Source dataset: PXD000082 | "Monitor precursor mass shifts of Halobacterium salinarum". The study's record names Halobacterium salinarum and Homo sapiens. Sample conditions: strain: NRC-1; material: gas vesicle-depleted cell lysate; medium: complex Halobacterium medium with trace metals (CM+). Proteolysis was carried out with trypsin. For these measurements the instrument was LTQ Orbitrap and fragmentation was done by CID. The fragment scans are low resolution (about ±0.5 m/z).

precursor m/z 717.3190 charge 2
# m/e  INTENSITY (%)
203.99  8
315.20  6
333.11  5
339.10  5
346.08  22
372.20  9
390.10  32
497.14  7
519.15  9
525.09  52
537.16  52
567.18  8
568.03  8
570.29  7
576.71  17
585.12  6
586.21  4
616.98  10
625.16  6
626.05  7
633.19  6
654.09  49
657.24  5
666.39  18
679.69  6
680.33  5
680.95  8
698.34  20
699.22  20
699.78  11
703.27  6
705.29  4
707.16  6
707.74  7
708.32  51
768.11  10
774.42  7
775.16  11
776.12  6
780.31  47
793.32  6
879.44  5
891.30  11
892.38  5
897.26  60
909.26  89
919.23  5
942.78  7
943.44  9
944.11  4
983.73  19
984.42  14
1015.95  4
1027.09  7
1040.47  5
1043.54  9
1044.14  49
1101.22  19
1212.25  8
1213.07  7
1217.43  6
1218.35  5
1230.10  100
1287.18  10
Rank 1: (-17.03)-QGLGWENEFGEGK, probability 0.99
Modified residues: cyclisation to pyroglutamate on the N-terminus
Formula: C64H88N16O22
Theoretical neutral mass: 1432.6259 Da
Precursor mass error: -1.7 ppm
Source protein: Catalase-peroxidase (katG, O73955)
Protein positions: 275-287
Organism: Halobacterium salinarum
Observed mass: 1432.623 Da
Residues the ladder does not order: Q1-G2
Peak annotations: 203.99 y2+; 333.11 y3+; 339.10 b4+; 390.10 y4+; 497.14 a5+; 519.15 y5-H2O+; 525.09 b5+; 537.16 y5+; 576.71 y10++; 633.19 y11++; 654.09 b6+; 666.39 y6+; 708.32 precursor-H2O++; 768.11 b7+; 780.31 y7+; 891.30 y8-H2O+; 892.38 y8-H2O+ M+1; 897.26 b8+; 909.26 y8+; 1044.14 b9+; 1101.22 b10+; 1212.25 b11-H2O+; 1213.07 b11-H2O+ M+1; 1230.10 b11+; 1287.18 b12+